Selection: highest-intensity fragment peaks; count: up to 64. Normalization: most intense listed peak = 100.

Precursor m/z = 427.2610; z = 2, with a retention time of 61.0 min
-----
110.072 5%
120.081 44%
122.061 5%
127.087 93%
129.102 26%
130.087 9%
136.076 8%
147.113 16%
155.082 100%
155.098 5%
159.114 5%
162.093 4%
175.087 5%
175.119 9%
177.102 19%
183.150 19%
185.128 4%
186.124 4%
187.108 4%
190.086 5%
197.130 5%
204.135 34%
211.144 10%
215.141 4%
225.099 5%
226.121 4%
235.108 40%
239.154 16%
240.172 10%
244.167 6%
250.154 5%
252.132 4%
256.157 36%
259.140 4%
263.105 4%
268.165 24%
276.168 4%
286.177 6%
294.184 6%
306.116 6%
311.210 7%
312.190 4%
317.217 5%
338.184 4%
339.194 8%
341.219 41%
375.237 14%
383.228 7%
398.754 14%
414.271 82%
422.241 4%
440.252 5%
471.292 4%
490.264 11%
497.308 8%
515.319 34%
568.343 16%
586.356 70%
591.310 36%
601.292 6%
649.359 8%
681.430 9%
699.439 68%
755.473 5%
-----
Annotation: {"147.113": "y1", "204.135": "y2", "317.217": "y3", "414.271": "y4", "515.319": "y5", "586.356": "y6", "699.439": "y7", "398.754": "y8++", "155.082": "b2", "268.165": "b3", "440.252": "b5", "129.102": "y1-H2O", "130.087": "y1-NH3", "186.124": "y2-H2O", "187.108": "y2-NH3", "497.308": "y5-H2O", "568.343": "y6-H2O", "681.430": "y7-H2O", "341.219": "y7-H2O++", "250.154": "b3-H2O", "422.241": "b5-H2O", "127.087": "a2", "240.172": "a3", "183.150": "internal PL-CO", "185.128": "internal LA", "211.144": "internal PL", "286.177": "internal LAT", "312.190": "internal TPI", "383.228": "internal PLAT"}
Putative peptide: GPLATPIGK
Confidence: confident
Molecular formula: C39H68N10O11; Error: +0.6 ppm; Backbone bonds with an ion: 8 of 8; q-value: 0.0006; Protein match: Isocitrate dehydrogenase [NAD] subunit 2, mitochondrial (IDH2, P28241); Position in protein: 101-109; Taxon: Saccharomyces cerevisiae

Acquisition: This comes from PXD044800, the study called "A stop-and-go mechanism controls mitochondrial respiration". Taxonomy: Saccharomyces cerevisiae. Recorded for this sample: material: mitochondria. Cleaved with trypsin. Analysis was carried out on Orbitrap Exploris 480.